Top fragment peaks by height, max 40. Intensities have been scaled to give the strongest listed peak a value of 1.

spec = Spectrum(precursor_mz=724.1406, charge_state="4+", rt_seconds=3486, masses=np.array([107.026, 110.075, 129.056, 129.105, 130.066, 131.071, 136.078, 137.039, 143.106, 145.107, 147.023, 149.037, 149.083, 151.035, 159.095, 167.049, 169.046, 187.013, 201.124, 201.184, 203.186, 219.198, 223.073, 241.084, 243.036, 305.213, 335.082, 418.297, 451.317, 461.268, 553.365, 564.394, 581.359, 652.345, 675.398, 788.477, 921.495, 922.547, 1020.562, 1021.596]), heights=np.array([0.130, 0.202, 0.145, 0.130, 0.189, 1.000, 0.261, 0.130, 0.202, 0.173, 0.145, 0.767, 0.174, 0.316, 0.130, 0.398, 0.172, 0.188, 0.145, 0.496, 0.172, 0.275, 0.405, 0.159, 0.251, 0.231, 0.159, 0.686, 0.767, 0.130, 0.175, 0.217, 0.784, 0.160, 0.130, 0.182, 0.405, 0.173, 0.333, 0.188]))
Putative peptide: (itraq8)-LYPWGVVEVENPEHNDFLK(itraq8), fairly high, 90%
Precursor mass error: +2.1 ppm; Taxon: Homo sapiens; Measured neutral mass: 2892.533 Da; Residues whose order the peaks leave open: P3-G5, V7-N11, P12-F17
Peak labels: {"581.359": "b2+", "451.317": "y1+", "418.297": "b1+", "921.495": "b5+", "1020.562": "b6+", "136.078": "Y immonium", "305.213": "tag ion", "564.394": "y2+", "553.365": "a2+", "922.547": "y5-H2O+", "652.345": "y8++", "159.095": "W immonium"}

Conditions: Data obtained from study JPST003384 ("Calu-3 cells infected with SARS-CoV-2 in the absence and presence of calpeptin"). The specimen is from Homo sapiens. Cell lysate proteins digested and fractionated (apparently cation exchange, CEX fractions); 85 min LC gradient on a TripleTOF 5600. Proteolysis: trypsin. Instrument: TripleTOF 5600.